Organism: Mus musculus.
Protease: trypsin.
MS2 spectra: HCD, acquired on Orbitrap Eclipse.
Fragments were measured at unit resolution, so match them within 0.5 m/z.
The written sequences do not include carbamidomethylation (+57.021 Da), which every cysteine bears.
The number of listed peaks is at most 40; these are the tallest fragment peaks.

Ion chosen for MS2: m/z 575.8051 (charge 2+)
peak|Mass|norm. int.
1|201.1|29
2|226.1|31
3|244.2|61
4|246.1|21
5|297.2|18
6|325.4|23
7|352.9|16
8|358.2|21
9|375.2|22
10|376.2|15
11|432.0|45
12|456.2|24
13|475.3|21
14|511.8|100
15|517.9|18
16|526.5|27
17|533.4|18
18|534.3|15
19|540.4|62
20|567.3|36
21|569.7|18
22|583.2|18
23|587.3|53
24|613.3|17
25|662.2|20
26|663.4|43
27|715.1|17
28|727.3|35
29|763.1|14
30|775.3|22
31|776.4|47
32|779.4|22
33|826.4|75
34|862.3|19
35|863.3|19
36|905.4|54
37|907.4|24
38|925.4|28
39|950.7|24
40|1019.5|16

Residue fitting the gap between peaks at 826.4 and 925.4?
The distance between the peaks is 99.0, which fits the residue mass of valine (V), 99.1.

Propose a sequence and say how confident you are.
AGPVVNTHMPK (0.99)

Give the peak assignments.
ion	m/z
y9 2+	511.8
y7	826.4
y10 2+	540.4
y2	244.2
b8	776.4
y6	727.3
b3	226.1
y8	925.4
b9	907.4
y3	375.2
y3-NH3	358.2
a4	297.2
y5	613.3

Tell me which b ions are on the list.
b3, b8 and b9.